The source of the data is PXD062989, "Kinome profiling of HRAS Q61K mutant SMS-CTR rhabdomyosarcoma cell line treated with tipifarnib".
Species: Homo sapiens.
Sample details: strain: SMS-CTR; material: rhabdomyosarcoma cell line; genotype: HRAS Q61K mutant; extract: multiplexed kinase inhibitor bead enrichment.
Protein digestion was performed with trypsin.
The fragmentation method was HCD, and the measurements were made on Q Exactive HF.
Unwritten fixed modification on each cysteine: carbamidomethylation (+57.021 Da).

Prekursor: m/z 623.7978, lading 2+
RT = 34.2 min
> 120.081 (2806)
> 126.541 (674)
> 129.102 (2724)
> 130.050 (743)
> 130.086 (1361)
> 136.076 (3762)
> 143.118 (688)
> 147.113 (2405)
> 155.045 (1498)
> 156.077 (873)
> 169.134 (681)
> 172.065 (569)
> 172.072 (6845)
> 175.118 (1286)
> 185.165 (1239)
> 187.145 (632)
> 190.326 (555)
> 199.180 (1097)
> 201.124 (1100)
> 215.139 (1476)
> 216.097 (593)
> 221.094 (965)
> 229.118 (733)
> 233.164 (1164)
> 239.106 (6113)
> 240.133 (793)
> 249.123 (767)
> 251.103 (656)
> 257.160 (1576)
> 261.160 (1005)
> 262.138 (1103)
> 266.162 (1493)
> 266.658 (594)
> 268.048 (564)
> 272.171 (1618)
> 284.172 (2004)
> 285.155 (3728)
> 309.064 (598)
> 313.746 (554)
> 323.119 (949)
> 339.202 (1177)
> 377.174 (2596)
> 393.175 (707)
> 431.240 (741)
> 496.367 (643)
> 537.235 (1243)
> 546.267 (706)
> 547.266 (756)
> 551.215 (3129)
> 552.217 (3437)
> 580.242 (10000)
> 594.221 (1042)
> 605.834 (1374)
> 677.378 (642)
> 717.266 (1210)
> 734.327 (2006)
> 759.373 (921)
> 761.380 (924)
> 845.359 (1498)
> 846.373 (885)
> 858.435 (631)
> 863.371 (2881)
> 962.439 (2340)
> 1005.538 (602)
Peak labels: Imm-F 120.081; y_1-H2O+ 129.102; y_1-NH3+ 130.086; y_1+ 147.113; b_2-NH3+ 155.045; b_2+ 172.072; a_3+ 257.160; y_2-H2O+ 266.162; y_2+ 284.172; b_3+ 285.155; y_3+ 431.240; y_4+ 546.267; y_6+ 734.327; y_7-H2O+ 845.359; y_7+ 863.371; y_8+ 962.439
Rank 1: GNLVEGMDFHK
Confidence in the match: 99%
Modifications: none
Chemical formula: C54H83N15O17S
Intensity explained: 36%
Bond coverage: 8 of 10
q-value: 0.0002
From protein: Calcium/calmodulin-dependent protein kinase type II subunit gamma (CAMK2G, Q13555)
Position in protein: 466-476
Protein's organism: Homo sapiens
Peptide ends: one end was not made by the enzyme